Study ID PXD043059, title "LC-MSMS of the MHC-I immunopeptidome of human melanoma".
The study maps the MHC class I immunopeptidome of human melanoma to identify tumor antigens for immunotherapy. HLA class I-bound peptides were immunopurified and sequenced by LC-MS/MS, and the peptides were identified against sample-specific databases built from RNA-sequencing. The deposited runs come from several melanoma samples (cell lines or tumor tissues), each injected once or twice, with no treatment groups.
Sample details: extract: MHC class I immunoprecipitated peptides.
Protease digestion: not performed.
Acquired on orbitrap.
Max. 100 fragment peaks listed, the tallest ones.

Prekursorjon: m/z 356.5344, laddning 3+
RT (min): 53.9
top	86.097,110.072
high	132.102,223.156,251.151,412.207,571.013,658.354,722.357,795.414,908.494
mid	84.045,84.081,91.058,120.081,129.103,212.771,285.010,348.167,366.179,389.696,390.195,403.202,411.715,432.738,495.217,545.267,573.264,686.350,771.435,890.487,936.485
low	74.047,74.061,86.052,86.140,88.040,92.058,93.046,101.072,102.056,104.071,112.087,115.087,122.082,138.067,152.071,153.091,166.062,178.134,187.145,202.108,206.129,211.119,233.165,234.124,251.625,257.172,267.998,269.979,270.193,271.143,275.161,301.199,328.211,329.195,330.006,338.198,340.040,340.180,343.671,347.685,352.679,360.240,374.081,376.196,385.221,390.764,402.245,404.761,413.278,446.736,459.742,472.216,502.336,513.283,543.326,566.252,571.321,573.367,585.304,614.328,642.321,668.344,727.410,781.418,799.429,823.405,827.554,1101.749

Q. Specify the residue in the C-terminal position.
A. Leucine or isoleucine, symbol L/I.

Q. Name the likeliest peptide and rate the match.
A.
1) HLDEARTLL (99%)

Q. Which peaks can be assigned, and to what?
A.
- y1+, 132.102
- y4+, 502.336
- y5+, 573.367
- b2+, 251.151
- b3+, 366.179
- b4+, 495.217
- b5+, 566.252
- b6+, 722.357
- b7+, 823.405
- b7++, 412.207
- b8+, 936.485
- y7-H2O+, 799.429
- b3-H2O+, 348.167
- b6-H2O++, 352.679
- b7-H2O++, 403.202
- b8-H2O++, 459.742
- a2+, 223.156
- a7+, 795.414
- a8+, 908.494
- internal-ART, 329.195
- internal-DEAR, 472.216
- imm. T, 74.061
- imm. E-H2O, 84.045
- imm. L/I, 86.097
- imm. D, 88.040
- imm. E, 102.056
- imm. H, 110.072
- imm. R-NH3, 112.087

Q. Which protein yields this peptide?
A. E3 ubiquitin-protein ligase BRE1A (RNF20, Q5VTR2), residues 401 to 409.

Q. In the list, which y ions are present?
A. y1, y4 and y5.

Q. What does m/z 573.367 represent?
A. Assignment for m/z 573.367: y5+, i.e. the last 5 residues (ARTLL), charge 1+.

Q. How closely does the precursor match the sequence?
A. The computed m/z is 356.5330; the error is therefore +4.0 ppm.